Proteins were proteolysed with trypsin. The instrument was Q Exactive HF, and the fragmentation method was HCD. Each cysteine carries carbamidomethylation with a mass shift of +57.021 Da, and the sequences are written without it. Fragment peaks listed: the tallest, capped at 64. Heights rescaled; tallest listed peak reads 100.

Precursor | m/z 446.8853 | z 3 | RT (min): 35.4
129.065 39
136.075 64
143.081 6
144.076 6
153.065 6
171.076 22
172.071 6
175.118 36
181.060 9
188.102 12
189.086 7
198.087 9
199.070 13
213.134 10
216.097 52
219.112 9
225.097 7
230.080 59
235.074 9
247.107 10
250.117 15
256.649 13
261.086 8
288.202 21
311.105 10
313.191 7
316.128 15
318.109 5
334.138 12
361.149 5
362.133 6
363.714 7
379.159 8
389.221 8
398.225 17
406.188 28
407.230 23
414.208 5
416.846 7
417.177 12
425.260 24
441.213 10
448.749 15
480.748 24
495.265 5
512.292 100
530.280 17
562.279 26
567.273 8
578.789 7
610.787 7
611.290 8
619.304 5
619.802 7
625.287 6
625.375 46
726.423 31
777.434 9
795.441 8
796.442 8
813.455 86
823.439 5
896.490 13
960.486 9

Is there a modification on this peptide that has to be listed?
Yes, the peptide bears oxidation on M4.

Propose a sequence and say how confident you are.
TNYM[Oxidation]STISHLR, confident, 99%

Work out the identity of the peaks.
  136.08 Imm-Y
  171.08 internal ST-18
  175.12 y1
  188.10 a2
  189.09 internal ST
  198.09 b2-18
  199.07 b2-17
  213.13 y3(2+)
  216.10 b2
  225.10 internal SH
  235.07 internal M[Oxidation]S
  256.65 y4(2+)
  288.20 y2
  311.11 internal YM[Oxidation]
  313.19 y5(2+)
  361.15 b3-18
  362.13 b3-17
  363.71 y6(2+)
  379.16 b3
  398.23 y7-18(2+)
  407.23 y7(2+)
  425.26 y3
  441.21 precursor-17(3+)
  448.75 y8-64(2+)
  480.75 y8(2+)
  495.27 y4-17
  512.29 y4
  530.28 y9-64(2+)
  562.28 y9(2+)
  610.79 y10-17(2+)
  611.29 y10-17(2+)+i
  619.30 y10(2+)
  619.80 y10(2+)+i
  625.38 y5
  726.42 y6
  795.44 y7-18
  796.44 y7-18+i
  813.46 y7
  896.49 y8-64
  960.49 y8

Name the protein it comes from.
DNA-directed RNA polymerase subunit beta (rpoB, A0A060HG39), residues 385 to 395.

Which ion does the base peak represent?
The peak at m/z 512.292 is the ion y4, which here means the last 4 residues (SHLR), charge 1+.

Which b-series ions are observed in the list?
b2 and b3.

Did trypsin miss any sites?
Count: 0.